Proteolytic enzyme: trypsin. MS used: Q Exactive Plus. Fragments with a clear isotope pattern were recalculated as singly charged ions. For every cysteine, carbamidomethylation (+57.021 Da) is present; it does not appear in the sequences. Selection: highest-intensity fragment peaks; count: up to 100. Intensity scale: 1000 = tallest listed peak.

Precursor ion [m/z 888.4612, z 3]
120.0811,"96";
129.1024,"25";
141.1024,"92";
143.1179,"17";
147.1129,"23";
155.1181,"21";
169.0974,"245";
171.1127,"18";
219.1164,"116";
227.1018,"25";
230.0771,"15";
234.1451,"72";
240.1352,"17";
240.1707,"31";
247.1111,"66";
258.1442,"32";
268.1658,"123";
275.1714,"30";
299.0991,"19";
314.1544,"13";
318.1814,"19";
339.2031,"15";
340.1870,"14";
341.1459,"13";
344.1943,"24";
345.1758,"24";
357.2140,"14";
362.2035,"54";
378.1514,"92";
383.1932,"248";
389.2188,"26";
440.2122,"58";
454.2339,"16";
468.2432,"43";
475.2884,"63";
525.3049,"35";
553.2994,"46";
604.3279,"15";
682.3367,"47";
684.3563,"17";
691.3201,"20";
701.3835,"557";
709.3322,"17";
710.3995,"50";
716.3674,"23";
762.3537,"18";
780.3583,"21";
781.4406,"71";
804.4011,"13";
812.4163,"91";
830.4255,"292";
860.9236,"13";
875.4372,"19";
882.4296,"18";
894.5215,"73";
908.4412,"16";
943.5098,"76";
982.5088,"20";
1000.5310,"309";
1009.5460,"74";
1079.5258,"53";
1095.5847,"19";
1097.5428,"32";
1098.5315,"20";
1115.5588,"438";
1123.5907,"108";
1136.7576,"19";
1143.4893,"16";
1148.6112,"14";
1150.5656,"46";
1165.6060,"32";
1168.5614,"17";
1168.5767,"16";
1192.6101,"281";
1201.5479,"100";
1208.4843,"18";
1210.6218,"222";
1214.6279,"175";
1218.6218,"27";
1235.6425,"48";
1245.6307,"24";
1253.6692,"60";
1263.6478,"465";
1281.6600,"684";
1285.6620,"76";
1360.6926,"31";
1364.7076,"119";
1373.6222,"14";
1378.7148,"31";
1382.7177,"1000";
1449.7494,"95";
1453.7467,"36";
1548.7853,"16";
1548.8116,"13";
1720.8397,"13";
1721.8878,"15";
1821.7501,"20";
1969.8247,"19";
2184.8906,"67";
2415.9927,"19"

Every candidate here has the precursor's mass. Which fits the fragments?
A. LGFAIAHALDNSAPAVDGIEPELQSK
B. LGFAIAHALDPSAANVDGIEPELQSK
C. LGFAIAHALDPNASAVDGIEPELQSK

Candidate A.

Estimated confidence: very high
Annotation:
147.1129: y1
234.1451: y2
362.2035: y3
475.2884: y4
604.3279: y5
701.3835: y6
830.4255: y7
943.5098: y8
1000.5310: y9
1115.5588: y10
1214.6279: y11
1285.6620: y12
1382.7177: y13
1453.7467: y14
171.1127: b2
318.1814: b3
389.2188: b4
710.3995: b7
781.4406: b8
894.5215: b9
1009.5460: b10
1123.5907: b11
1210.6218: b12
1281.6600: b13
1378.7148: b14
1449.7494: b15
1548.8116: b16
129.1024: y1-H2O
344.1943: y3-H2O
345.1758: y3-NH3
684.3563: y6-NH3
812.4163: y7-H2O
1097.5428: y10-H2O
1098.5315: y10-NH3
1364.7076: y13-H2O
1192.6101: b12-H2O
1263.6478: b13-H2O
1360.6926: b14-H2O
716.3674: b15-H2O++
143.1179: a2
1253.6692: a13
141.1024: internal AP-CO
169.0974: internal AP
227.1018: internal EP
230.0771: internal DN
240.1352: internal APA
268.1658: internal PAV
339.2031: internal APAV
340.1870: internal IEP
383.1932: internal PAVD
440.2122: internal PAVDG
468.2432: internal PELQ
553.2994: internal PAVDGI
120.0811: Imm-F